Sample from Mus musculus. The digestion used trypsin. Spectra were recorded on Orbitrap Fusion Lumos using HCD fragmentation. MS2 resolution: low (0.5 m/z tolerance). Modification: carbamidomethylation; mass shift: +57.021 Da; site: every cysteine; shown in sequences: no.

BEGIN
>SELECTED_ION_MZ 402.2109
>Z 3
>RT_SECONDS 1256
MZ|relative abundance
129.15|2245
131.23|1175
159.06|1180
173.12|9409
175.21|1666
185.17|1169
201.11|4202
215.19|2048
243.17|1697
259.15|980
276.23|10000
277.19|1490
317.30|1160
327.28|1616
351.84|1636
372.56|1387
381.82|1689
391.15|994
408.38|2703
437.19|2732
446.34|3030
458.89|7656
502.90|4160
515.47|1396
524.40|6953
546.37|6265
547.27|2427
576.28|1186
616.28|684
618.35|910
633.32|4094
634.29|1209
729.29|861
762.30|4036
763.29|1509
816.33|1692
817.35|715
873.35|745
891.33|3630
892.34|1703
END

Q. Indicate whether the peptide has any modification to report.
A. No, none to report.

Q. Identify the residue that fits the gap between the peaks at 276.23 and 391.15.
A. The peaks are 114.92 apart, matching aspartate (D) with residue mass 115.03.

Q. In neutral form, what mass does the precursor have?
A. Result 1203.611 Da; calc: (m/z − 1.00728) × 3.

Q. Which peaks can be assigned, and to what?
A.
175.21 y1
276.23 y2
391.15 y3
576.28 y5
633.32 y6
317.30 y6^2
762.30 y7
381.82 y7^2
891.33 y8
446.34 y8^2
502.90 y9^2
546.37 y10^2
201.11 b2
259.15 y2-NH3
616.28 y6-NH3
873.35 y8-H2O
437.19 y8-H2O^2
173.12 a2
634.29 y6 isotope
763.29 y7 isotope
892.34 y8 isotope

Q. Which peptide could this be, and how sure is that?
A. LSLEEGGKDTR (very strong)

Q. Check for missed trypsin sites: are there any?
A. 1 missed: after K8.

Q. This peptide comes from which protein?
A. Protein Aster-A (Gramd1a, Q8VEF1), residues 538 to 548.

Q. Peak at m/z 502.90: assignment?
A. The signal at m/z 502.90 corresponds to y9^2, namely the last 9 residues (LEEGGKDTR), charge 2+.

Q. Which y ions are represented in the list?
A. y1, y2, y3, y5, y6, y7, y8, y9 and y10.